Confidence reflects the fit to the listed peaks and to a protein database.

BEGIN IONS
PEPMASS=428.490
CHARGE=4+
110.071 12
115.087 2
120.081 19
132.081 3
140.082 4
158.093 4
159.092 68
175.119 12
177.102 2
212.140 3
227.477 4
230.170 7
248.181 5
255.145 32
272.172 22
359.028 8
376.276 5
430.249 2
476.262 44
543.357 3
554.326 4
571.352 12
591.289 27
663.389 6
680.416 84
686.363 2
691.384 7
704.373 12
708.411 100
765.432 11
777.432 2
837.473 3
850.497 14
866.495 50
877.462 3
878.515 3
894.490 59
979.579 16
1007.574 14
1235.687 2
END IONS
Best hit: [+229.1629]-RGQHWLLDGFPR (99%)
Mods: a TMT 6/10/11-plex tag on the N-terminus
Intensity explained: 89%
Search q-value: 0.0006
Protein match: Adenylate kinase 4, mitochondrial (AK4, P27144)
Organism: Homo sapiens
Neutral mass: 1709.931 Da
Order not fixed by the main ion series: R1-Q3, G9-F10
Peak labels: 175.12 y1; 272.17 y2; 476.26 y4; 591.29 y5; 704.37 y6; 571.35 b3; 708.41 b4; 894.49 b5; 1007.57 b6; 1235.69 b8; 158.09 y1-NH3; 255.15 y2-NH3; 686.36 y6-H2O; 554.33 b3-NH3; 691.38 b4-NH3; 877.46 b5-NH3; 543.36 a3; 680.42 a4; 866.50 a5; 979.58 a6; 110.07 imm(H); 120.08 imm(F); 159.09 imm(W); 230.17 intact tag

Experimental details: The biological source of the sample is Homo sapiens. Experimental condition: material: esophageal biopsy; multiplexed: Barrett's esophagus, paired adjacent normal and non-Barrett's control biopsies. The protease used was trypsin. What were the spectra measured on? Q Exactive HF-X. The peak lists were processed by MaxQuant, which moves fragments of known charge to their 1+ m/z.